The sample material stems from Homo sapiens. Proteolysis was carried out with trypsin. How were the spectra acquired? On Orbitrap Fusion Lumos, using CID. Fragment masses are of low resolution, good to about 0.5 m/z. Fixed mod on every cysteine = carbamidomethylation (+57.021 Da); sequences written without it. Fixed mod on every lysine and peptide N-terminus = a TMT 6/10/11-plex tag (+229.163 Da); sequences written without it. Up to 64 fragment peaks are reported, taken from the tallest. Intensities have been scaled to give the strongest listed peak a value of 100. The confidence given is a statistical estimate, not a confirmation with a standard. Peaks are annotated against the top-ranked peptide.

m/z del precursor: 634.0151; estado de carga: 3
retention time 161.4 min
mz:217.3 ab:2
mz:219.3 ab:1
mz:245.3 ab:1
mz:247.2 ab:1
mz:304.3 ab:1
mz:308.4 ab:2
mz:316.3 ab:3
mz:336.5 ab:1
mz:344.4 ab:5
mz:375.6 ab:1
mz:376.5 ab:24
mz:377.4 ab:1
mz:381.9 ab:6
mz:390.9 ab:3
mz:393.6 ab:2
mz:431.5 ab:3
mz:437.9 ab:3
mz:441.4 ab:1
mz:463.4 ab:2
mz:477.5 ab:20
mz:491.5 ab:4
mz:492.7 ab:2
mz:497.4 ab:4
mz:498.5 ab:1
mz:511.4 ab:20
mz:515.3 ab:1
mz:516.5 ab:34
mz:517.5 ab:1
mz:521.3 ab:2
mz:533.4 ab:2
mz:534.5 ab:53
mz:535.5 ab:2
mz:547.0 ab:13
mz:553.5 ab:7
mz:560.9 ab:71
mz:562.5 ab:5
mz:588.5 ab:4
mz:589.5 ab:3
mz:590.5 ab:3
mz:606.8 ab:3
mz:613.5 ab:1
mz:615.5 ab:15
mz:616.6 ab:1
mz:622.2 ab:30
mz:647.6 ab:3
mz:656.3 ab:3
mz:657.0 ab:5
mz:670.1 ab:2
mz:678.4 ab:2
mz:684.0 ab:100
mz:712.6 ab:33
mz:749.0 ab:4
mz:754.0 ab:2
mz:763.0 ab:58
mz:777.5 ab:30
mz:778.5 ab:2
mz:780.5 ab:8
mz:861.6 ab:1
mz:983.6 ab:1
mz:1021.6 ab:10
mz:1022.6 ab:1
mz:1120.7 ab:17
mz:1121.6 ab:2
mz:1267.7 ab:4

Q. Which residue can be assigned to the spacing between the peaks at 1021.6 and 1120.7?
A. gap=99.1; residue=valine (V); residue mass=99.1

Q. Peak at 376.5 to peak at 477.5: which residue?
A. The gap equals 101.0 and corresponds to threonine (T), which has a residue mass of 101.0.

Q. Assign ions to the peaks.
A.
  376.5 y1+
  477.5 y2+
  534.5 y3+
  780.5 y5+
  390.9 y5++
  562.5 y8++
  777.5 b5+
  437.9 b6++
  1021.6 b7+
  511.4 b7++
  1120.7 b8+
  560.9 b8++
  1267.7 b9+
  684.0 b10++
  712.6 b11++
  763.0 b12++
  516.5 y3-H2O+
  615.5 y4-H2O+
  431.5 y6-H2O++
  553.5 y8-H2O++
  754.0 b12-H2O++
  377.4 y1+ isotope
  517.5 y3-H2O+ isotope
  535.5 y3+ isotope
  616.6 y4-H2O+ isotope
  778.5 b5+ isotope
  1022.6 b7+ isotope
  1121.6 b8+ isotope

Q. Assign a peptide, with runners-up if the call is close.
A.
- EDGM(ox)VPFVFVGTK (firm)

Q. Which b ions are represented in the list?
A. b5, b6, b7, b8, b9, b10, b11 and b12.

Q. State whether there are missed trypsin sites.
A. Count: 0.

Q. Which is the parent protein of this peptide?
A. RNA-binding protein FXR1 (FXR1, P51114), residues 329 to 341.

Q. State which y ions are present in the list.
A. y1, y2, y3, y5 and y8.